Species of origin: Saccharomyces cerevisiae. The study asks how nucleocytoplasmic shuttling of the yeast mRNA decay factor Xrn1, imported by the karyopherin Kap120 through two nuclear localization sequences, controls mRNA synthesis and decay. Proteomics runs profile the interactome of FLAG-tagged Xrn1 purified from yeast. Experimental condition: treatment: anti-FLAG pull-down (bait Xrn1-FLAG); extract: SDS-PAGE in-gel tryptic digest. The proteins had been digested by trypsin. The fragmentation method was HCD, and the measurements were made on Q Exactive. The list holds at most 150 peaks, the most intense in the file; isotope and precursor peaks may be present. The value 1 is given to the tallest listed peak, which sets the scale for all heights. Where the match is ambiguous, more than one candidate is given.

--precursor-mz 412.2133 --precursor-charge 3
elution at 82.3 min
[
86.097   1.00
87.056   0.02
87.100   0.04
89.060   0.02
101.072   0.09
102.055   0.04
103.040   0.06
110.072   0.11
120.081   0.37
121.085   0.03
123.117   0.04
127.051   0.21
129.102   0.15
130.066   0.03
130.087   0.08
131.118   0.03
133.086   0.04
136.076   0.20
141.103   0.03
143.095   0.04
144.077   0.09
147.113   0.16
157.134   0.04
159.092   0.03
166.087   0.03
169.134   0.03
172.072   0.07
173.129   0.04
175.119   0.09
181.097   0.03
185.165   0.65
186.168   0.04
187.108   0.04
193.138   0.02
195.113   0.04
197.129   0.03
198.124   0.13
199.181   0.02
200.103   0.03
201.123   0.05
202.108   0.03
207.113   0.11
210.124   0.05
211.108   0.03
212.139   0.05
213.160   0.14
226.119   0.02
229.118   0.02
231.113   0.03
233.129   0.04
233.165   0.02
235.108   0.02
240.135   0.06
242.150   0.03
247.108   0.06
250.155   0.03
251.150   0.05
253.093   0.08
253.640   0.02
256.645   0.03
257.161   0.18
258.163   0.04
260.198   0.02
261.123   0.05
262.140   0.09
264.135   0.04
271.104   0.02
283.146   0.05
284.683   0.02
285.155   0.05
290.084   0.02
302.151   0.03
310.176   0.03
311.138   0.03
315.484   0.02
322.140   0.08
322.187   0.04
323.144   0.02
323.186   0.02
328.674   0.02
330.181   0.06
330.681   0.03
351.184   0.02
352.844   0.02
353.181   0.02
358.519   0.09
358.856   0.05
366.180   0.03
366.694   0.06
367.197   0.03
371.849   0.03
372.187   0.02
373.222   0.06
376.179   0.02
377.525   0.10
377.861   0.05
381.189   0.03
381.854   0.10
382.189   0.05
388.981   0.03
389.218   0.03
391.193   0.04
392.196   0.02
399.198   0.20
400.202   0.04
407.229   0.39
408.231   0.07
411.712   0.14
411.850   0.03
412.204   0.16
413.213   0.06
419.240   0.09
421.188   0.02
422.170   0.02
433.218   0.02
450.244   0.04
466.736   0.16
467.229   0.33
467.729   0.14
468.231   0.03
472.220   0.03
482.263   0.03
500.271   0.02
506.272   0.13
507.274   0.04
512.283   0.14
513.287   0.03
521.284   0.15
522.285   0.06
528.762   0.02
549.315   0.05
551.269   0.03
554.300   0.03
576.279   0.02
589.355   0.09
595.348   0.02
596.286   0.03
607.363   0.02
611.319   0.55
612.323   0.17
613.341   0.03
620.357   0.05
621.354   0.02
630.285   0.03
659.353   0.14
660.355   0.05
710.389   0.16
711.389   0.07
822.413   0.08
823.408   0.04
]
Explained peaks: 147.113 y1 +K, 262.140 y2 +D, 399.198 y3 +H, 200.103 y3 2+, 512.283 y4 +I, 256.645 y4 2+, 659.353 y5 +F, 330.181 y5 2+, 822.413 y6 +Y, 172.072 b1 +[+57.0215]-N, 285.155 b2 +L, 576.279 b4 +QY, 129.102 y1-H2O, 130.087 y1-NH3, 381.189 y3-H2O, 466.736 y7-H2O 2+, 467.229 y7-NH3 2+, 144.077 a1, 257.161 a2, 366.180 int. IHD, 86.097 immonium L/I, 87.056 immonium N, 101.072 immonium Q, 110.072 immonium H, 120.081 immonium F, 136.076 immonium Y, 87.100 immonium L/I iso1, 121.085 immonium F iso1, 258.163 a2 iso1, 330.681 y5 2+ iso1, 400.202 y3 iso1, 467.729 y7-NH3 2+ iso1, 468.231 y7-NH3 2+ iso2, 513.287 y4 iso1, 660.355 y5 iso1
Peptide call: [+57.0215]-NLQYFIHDK (0.90)
Formula: C57H83N15O16
Calculated mass: 1233.6142 Da
Precursor mass error: +3.1 ppm
Share of listed intensity explained: 38%
Protein match: 5'-3' exoribonuclease 1 (XRN1, P22147)
Protein positions: 146-154